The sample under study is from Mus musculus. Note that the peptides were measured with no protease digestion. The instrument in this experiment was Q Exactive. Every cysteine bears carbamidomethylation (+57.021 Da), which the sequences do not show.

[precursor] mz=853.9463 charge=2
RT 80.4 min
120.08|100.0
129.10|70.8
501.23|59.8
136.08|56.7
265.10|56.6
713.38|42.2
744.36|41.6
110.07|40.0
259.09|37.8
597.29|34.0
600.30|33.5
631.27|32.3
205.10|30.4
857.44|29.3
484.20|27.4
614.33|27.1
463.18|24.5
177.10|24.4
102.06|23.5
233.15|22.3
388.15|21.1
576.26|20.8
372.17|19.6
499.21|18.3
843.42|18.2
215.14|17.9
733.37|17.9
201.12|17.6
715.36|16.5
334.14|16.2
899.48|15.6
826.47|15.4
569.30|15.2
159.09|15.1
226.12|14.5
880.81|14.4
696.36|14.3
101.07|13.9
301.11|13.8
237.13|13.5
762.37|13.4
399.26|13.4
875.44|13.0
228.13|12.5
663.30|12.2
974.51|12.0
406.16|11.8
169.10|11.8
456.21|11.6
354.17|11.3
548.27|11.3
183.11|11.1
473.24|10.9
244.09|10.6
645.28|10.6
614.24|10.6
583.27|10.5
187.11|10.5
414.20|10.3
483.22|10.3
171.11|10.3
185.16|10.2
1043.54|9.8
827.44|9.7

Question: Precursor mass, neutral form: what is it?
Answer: 1705.878 Da, i.e. (m/z − 1.00728) × 2.

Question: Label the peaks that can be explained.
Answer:
  233.15 y2 +LT
  733.37 y7
  205.10 b2 +GF
  334.14 b3 +E
  463.18 b4 +E
  576.26 b5 +L
  663.30 b6 +S
  762.37 b7 +V
  875.44 b8 +L
  974.51 b9 +V
  102.06 y1-H2O
  215.14 y2-H2O
  715.36 y7-H2O
  645.28 b6-H2O
  744.36 b7-H2O
  857.44 b8-H2O
  1043.54 b10-H2O
  177.10 a2
  548.27 a5
  301.11 int. GEN
  354.17 int. EEL-H2O
  372.17 int. EEL
  388.15 int. SGEN
  399.26 int. SVLV
  406.16 int. FEE
  414.20 int. GENL
  120.08 imm F

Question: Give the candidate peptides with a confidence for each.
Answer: GFEELSVLVSGENLLT
Assignment confidence: almost certain

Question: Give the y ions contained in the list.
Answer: y2 and y7.

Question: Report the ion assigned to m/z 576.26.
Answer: The ion b5 gives the peak at m/z 576.26; it corresponds to the first 5 residues (GFEEL), charge 1+.

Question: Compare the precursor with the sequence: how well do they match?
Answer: The m/z calculates to 853.9460, so the error is +0.4 ppm.